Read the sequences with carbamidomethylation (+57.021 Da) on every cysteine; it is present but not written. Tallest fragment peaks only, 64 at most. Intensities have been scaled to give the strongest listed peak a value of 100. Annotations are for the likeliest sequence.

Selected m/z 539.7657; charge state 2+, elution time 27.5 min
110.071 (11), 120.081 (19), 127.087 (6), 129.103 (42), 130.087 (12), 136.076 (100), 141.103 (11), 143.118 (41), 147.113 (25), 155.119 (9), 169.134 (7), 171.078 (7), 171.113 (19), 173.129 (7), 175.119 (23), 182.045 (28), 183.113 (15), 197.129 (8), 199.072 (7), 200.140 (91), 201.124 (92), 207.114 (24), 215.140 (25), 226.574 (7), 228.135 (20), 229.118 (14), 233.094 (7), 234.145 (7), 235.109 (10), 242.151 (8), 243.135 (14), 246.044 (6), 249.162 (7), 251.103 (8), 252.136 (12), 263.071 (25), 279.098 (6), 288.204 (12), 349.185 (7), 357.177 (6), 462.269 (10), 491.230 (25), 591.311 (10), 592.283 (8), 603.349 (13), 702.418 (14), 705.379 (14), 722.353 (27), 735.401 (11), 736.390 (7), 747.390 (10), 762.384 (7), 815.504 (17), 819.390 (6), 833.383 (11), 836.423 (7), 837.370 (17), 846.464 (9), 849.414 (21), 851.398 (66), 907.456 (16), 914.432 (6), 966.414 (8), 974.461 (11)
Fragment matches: 175.12 y1 +R, 349.19 y3 +SS, 462.27 y4 +I, 591.31 y5 +E, 722.35 y6 +M, 851.40 y7 +E, 228.14 b2 +NI, 357.18 b3 +E, 833.38 y7-H2O, 200.14 a2
Candidate peptides:
* NIEMEISSR [almost certain]
PTMs: none; Calculated monoisotopic mass: 1077.5125 Da; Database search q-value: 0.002; Neutral mass: 1077.517 Da; Order not fixed by the main ion series: N1-I2

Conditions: The sample was prepared from Arabidopsis thaliana. The sample: strain: Col-0; genotype: wild type; treatment: 15N metabolic labelling. The digest was prepared with trypsin. Note that the data were acquired on Orbitrap Exploris 240 with HCD fragmentation.